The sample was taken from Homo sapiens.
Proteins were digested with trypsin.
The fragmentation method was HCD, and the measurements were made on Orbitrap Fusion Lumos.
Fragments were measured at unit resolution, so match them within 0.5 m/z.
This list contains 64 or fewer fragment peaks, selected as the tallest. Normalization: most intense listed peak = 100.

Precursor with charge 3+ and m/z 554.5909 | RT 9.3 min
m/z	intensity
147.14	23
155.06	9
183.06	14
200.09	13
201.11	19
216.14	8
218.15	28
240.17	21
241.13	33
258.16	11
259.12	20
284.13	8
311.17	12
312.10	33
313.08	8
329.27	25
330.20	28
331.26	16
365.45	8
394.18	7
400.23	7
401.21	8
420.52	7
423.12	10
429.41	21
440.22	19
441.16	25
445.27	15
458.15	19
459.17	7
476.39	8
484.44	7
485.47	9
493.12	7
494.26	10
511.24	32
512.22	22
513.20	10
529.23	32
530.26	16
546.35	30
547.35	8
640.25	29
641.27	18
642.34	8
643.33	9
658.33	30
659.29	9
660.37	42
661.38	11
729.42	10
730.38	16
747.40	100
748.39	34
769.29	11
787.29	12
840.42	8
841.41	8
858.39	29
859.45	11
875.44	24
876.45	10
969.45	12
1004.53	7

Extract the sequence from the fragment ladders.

The neutral mass calculated from the precursor m/z 554.5909 and charge 3+ is 1660.751 Da.

y ions: C-terminus first, starting mass water plus a proton (19.018):
y1 147.14: +128.12 = K/Q
y2 218.15: +71.01 = A
y3 331.26: +113.11 = L/I
y4 445.27: +114.01 = N
y5 546.35: +101.08 = T
y6 660.37: +114.02 = N
y7 747.40: +87.03 = S
y8 875.44: +128.04 = K/Q
y9 1004.53: +129.09 = E
Remainder from the last y ion to MH+: 657.23 = a gap (residues unknown)

Here is the b series, read from the N-terminus and starting from a proton (1.007):
b2 200.09: +199.08 = tentatively A + K/Q, order unknown
b3 329.27: +129.18 = E
b4 458.15: +128.88 = E
b5 529.23: +71.08 = A
b6 658.33: +129.10 = E
b7 787.29: +128.96 = E

These steps get as far as {199.08}EEAEE(K/Q)SNTNLA(K/Q), leaving the gaps open. Read L as L or I.

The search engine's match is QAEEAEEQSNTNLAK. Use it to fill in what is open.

QA accounts for the 199.08 gap (calc. 199.096).
The peptide's calculated mass is 1660.754 Da.

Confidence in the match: very high, 99%
Matched peaks: 147.14 y1 +K; 218.15 y2 +A; 331.26 y3 +L; 445.27 y4 +N; 546.35 y5 +T; 660.37 y6 +N; 747.40 y7 +S; 875.44 y8 +Q; 1004.53 y9 +E; 200.09 b2 +QA; 329.27 b3 +E; 458.15 b4 +E; 529.23 b5 +A; 658.33 b6 +E; 787.29 b7 +E; 394.18 b7²⁺; 201.11 y2-NH3; 643.33 y6-NH3; 729.42 y7-H2O; 730.38 y7-NH3; 858.39 y8-NH3; 429.41 y8-H2O²⁺; 183.06 b2-NH3; 311.17 b3-H2O; 312.10 b3-NH3; 440.22 b4-H2O; 441.16 b4-NH3; 511.24 b5-H2O; 640.25 b6-H2O; 769.29 b7-H2O; 459.17 b4+i; 547.35 y5+i; 659.29 b6+i; 661.38 y6+i; 748.39 y7+i; 859.45 y8-NH3+i; 876.45 y8+i